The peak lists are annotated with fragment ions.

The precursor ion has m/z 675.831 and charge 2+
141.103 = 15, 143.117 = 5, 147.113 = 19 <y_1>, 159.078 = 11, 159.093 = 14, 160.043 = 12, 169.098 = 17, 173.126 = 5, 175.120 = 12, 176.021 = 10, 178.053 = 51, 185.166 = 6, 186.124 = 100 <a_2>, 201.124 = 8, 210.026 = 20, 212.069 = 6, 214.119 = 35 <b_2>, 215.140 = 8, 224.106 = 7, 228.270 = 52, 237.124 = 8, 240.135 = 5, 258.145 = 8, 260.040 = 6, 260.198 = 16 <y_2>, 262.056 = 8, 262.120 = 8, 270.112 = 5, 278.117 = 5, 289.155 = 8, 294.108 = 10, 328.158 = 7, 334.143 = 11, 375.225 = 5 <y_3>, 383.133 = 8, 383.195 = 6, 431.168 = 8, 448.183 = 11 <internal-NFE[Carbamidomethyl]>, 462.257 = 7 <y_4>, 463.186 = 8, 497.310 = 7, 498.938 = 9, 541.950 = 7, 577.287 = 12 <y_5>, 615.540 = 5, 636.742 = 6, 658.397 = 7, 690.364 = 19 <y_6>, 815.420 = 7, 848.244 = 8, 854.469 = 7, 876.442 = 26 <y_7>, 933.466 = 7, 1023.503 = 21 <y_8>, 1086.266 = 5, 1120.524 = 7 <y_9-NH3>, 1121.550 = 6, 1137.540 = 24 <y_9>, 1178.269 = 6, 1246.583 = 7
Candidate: NVNFE[Carbamidomethyl]IDSDLK
Est. probability: 90%
Competing matches: n/a
Mods: carbamidomethylation on E5; Formula: C58H91N15O22; Share of listed intensity explained: 39%; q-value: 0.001; Stretches of unproven order: N1-V2

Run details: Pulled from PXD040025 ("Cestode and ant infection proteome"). Source species: Temnothorax nylanderi. enzyme=trypsin. Spectra were acquired by HCD fragmentation; the instrument was Q Exactive HF.